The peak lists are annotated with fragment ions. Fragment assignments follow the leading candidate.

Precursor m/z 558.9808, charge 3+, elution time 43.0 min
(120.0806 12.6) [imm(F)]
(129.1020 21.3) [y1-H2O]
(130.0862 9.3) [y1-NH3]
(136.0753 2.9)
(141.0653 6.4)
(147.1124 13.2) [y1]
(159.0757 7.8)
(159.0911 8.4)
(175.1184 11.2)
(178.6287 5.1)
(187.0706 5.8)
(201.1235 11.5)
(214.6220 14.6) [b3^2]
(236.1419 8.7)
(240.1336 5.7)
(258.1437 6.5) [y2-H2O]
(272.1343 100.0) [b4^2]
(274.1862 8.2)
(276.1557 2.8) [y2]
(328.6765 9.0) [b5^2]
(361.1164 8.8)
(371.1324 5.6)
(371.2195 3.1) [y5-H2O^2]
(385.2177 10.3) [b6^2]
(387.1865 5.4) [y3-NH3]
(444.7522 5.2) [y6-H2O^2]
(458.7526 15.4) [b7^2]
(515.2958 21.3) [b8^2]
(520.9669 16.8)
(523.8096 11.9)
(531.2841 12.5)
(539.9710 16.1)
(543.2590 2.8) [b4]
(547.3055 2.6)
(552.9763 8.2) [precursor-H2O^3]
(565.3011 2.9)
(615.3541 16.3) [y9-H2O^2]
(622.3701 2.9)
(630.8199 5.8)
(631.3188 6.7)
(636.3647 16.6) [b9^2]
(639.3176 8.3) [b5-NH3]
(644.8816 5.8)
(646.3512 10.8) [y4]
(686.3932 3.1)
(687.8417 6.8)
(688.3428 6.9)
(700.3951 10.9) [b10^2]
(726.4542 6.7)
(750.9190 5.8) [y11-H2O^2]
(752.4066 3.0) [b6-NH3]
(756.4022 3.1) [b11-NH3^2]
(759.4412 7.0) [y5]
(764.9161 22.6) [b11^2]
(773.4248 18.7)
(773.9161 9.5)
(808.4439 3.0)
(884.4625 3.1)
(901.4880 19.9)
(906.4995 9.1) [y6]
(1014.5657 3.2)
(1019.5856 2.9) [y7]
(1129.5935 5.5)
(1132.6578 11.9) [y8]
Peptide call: RRDDLLFLK[GG]QEK (prob. 99%)
Chemical formula: C73H123N23O22
Calculated monoisotopic mass: 1673.9213 Da
Error: -0.4 ppm
Matched intensity: 59%
Bonds covered: 9 of 11
Protein match: E3 ubiquitin-protein ligase RNF213 (Rnf213, E9Q555)
Position in protein: 1120-1131
Organism: Mus musculus
Stretches of unproven order: R1-D3

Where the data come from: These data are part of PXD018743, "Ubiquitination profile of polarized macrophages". The sample analysed here came from Mus musculus. Experimental condition: material: macrophages; treatment: vehicle (PBS); extract: K-ε-GG ubiquitin remnant peptide enrichment. Peptides were generated by digestion with trypsin. Precursors were fragmented using HCD; instrument: Q Exactive.